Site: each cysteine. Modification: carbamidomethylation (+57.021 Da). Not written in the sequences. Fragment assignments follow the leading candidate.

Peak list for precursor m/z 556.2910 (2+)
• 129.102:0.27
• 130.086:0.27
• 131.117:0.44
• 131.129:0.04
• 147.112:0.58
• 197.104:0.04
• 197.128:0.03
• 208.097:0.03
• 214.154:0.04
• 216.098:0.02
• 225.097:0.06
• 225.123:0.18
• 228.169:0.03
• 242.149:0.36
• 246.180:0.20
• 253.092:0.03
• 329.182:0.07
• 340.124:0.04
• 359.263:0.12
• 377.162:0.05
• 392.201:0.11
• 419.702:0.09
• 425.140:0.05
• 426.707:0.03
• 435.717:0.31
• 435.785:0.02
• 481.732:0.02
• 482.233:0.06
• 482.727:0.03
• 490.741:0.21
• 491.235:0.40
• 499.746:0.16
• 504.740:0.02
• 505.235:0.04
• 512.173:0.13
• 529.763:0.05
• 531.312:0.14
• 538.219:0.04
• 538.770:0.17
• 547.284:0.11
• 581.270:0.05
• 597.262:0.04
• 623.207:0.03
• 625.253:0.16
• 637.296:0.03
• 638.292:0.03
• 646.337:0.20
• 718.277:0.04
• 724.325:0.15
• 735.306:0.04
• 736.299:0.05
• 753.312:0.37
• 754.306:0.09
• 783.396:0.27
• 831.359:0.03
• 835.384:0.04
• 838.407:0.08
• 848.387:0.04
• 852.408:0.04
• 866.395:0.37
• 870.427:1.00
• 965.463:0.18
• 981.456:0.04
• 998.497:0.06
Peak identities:
ion	m/z
y1 +K	147.112
y2 +V	246.180
y3 +I	359.263
y5 +GD	531.312
y6 +D	646.337
y7 +H	783.396
y7 2+	392.201
y8 +S	870.427
y8 2+	435.717
y9 2+ +Q	499.746
b2 +LQ	242.149
b3 +S	329.182
b5 +HD	581.270
b6 +G	638.292
b7 +D	753.312
b7 2+	377.162
b8 +I	866.395
b9 +V	965.463
y1-H2O	129.102
y1-NH3	130.086
y2-H2O	228.169
y9-NH3	981.456
y9-H2O 2+	490.741
y9-NH3 2+	491.235
b2-NH3	225.123
b7-H2O	735.306
b8-H2O	848.387
a2	214.154
a8	838.407
prec-H2O 2+	547.284
internal-SH-CO	197.104
internal-QS	216.098
internal-SH	225.097
internal-HD	253.092
internal-SHD	340.124
internal-HDGD	425.140
Peptide candidates:
1) LQSHDGDIVK (confidence 0.99)
PTMs: none | Molecular formula: C47H78N14O17 | Bonds covered: 9 of 9 | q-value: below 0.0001

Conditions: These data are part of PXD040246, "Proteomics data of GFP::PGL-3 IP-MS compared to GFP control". The biological source of the sample is Caenorhabditis elegans. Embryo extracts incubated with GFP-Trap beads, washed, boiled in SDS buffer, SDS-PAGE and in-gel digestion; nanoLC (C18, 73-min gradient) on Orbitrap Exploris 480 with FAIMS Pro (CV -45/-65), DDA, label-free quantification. Experimental condition: material: embryos; treatment: heat stress (26 °C); extract: GFP-Trap immunoprecipitation. Digestion was done with trypsin. Data were collected with HCD fragmentation on Orbitrap Exploris 480.